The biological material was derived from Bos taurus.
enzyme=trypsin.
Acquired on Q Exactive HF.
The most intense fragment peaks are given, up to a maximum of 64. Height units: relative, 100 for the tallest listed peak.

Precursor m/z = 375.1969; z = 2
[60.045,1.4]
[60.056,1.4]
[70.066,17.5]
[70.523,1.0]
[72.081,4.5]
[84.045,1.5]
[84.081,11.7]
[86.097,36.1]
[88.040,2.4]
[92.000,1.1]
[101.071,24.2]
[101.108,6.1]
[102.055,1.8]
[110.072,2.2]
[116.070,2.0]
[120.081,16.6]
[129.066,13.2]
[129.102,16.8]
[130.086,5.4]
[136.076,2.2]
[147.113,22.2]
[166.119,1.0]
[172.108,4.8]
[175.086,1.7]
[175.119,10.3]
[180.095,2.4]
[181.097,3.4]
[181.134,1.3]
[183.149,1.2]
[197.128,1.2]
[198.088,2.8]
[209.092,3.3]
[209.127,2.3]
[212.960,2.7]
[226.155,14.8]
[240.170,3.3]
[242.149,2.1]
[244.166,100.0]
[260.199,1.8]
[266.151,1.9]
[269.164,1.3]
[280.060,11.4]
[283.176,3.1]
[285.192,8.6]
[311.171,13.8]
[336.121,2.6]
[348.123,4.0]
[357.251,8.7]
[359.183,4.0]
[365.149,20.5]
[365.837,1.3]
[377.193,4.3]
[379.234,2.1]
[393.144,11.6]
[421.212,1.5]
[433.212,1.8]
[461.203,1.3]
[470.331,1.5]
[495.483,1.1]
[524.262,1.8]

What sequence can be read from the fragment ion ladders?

The precursor m/z of 375.1969 at charge 2+ translates to a neutral mass of 748.379 Da.

y series (read from the C-terminus; start 19.018, water plus a proton):
y1 147.113: +128.095 = K
y2 244.166: +97.053 = P
y3 357.251: +113.085 = L/I
y4 470.331: +113.080 = L/I
Remainder from the last y ion to MH+: 279.06 = an open gap

Reading the b ions from the N-terminus, with a proton (1.007) as the start:
b? 129.066: +128.059 = a mass that would fit Q, or A + G
b? 280.060: +150.994 = C(+47.98)
b? 393.144: +113.084 = L/I
What is left from the last b ion to MH+ less water: 338.23 = an open gap

So far the sequence reads [gap 128.059]C(triox)LLPK, with masses in place of the unread parts. Mass does not tell L from I, so L stands for either.

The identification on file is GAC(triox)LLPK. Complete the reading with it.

GA accounts for the 128.059 gap (calc. 128.059).
The peptide's calculated mass is 748.379 Da.

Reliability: strong
Labelled peaks:
* 147.113 = y1
* 244.166 = y2
* 357.251 = y3
* 470.331 = y4
* 311.171 = y5(2+)
* 129.066 = b2
* 280.060 = b3
* 393.144 = b4
* 129.102 = y1-H2O
* 130.086 = y1-NH3
* 226.155 = y2-H2O
* 101.071 = a2
* 365.149 = a4
* 336.121 = int. AC(triox)L
* 70.066 = imm P
* 84.081 = imm K-NH3
* 86.097 = imm L/I
* 101.108 = imm K